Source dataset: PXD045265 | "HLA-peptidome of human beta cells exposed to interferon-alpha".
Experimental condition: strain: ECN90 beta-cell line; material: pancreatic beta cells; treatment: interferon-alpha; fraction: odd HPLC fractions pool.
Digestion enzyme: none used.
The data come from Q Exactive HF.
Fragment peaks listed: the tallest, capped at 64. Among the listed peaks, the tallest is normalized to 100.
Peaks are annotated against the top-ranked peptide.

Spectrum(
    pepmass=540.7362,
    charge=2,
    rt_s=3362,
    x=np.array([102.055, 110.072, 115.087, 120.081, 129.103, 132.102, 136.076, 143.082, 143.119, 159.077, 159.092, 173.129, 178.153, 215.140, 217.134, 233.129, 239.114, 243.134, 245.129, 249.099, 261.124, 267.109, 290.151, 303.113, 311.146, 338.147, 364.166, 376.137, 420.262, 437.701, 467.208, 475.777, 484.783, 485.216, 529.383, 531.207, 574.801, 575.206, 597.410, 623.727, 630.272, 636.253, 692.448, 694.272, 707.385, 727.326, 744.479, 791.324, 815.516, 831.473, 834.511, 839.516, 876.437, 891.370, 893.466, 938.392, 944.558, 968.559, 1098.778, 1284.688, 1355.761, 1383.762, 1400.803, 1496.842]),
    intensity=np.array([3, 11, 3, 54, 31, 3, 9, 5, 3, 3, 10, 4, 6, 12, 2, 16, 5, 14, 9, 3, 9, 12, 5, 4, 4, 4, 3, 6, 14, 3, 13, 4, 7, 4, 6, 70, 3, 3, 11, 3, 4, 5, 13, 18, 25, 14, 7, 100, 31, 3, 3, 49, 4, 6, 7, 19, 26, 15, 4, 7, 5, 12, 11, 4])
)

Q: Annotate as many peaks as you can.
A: 791.324 is y6, 531.207 is y4, 120.081 is imm F, 938.392 is y7, 694.272 is y5, 727.326 is y6-CH4SO, 467.208 is y4-CH4SO, 110.072 is imm H, 136.076 is imm Y, 376.137 is PMM(ox) internal, 636.253 is PYPMM(ox) internal, 290.151 is b3, 143.082 is b2, 239.114 is y2-CH4SO, 303.113 is y2, 630.272 is y5-CH4SO, 115.087 is a2

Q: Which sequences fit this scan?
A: AAFPYPMM(ox)H
Reliability: 0.98
Lower-ranked matches: none close
Looks chimeric with: HEAFPLRVI/2 at m/z 541.31, with 132.102 is y1, 267.109 is b2, 338.147 is b3, 485.216 is b4, 597.410 is y5, 744.479 is y6, 815.516 is y7, 944.558 is y8